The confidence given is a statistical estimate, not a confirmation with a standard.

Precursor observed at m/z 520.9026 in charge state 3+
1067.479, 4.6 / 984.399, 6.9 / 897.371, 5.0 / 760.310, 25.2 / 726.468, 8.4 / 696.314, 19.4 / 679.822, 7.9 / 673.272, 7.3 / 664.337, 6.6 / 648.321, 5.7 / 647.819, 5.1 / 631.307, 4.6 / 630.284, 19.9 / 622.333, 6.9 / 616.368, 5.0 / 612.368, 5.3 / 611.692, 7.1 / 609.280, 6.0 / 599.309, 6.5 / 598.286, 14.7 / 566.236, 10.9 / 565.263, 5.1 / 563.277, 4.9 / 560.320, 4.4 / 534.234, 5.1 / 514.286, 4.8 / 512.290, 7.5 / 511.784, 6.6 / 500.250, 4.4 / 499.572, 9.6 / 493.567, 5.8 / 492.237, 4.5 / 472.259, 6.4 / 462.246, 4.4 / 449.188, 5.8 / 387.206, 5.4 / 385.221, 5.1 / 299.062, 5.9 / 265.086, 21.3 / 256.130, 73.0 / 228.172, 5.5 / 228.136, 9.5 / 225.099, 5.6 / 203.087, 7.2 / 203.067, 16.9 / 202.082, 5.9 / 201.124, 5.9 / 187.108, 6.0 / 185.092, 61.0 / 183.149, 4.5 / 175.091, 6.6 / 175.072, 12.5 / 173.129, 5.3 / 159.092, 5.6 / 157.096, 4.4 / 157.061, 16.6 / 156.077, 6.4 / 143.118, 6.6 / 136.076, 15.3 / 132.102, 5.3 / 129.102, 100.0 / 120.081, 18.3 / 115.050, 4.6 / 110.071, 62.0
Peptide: SDVKFSHSGRYM[+15.9949]M
Confidence: 0.70
Other contenders: SDVKFSHSGRYMM[+15.9949] (0.25)
The doubt is over which residue is modified.
Peak assignments (top candidate): y5 at 673.272, y6 at 760.310, y7 at 897.371, y7^2+ at 449.188, y8 at 984.399, y9^2+ at 566.236, y10^2+ at 630.284, y11^2+ at 679.822, b2 at 203.067, b6 at 664.337, y5-CH4SO at 609.280, y6-CH4SO at 696.314, y10-CH4SO^2+ at 598.286, y11-CH4SO^2+ at 647.819, a2 at 175.072, prec-CH4SO^3+ at 499.572, imm(H) at 110.071, imm(F) at 120.081, imm(Y) at 136.076, y11-CH4SO^2+ isotope at 648.321

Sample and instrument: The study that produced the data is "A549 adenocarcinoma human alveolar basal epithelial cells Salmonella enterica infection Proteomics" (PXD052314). Species in the dataset: Escherichia coli and Homo sapiens. Sample details: strain: A549; material: cells. Protease digestion: not performed. Recorded with HCD fragmentation (instrument: Orbitrap Exploris 480).